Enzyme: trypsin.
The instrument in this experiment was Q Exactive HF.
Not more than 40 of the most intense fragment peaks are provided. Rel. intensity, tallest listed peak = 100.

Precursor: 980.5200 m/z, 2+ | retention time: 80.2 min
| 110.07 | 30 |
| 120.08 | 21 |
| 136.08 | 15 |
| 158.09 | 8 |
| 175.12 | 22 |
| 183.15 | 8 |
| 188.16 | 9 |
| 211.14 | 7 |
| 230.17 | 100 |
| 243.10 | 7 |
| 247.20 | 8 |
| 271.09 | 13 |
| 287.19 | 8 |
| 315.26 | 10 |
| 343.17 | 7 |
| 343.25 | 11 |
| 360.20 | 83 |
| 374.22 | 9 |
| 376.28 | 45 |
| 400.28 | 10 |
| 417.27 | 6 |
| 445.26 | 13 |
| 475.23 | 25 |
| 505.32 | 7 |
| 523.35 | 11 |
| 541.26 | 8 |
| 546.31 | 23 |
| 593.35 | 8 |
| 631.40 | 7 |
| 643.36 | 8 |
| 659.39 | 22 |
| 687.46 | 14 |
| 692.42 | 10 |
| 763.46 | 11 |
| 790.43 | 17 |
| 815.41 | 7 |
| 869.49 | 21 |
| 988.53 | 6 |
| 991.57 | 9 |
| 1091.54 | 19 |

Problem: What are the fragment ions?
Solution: 175.12 (y1+) | 360.20 (y4+) | 475.23 (y5+) | 869.49 (y9+) | 287.19 (b1+) | 374.22 (b2+) | 445.26 (b3+) | 546.31 (b4+) | 659.39 (b5+) | 790.43 (b6+) | 1091.54 (b8+) | 158.09 (y1-NH3+) | 343.17 (y4-NH3+) | 417.27 (a3+) | 631.40 (a5+) | 183.15 (internal-PL-CO) | 211.14 (internal-PL) | 230.17 (whole tag)

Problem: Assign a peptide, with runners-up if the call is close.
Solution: (tmt)-GSATLMWDAPLLDGGAR [0.99]

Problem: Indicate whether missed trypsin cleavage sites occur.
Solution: Zero.

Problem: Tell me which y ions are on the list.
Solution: y1, y4, y5 and y9.

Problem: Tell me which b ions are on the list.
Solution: b1, b2, b3, b4, b5, b6 and b8.

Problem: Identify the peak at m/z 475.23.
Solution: m/z 475.23, ion y5+, the last 5 residues (DGGAR), charge 1+.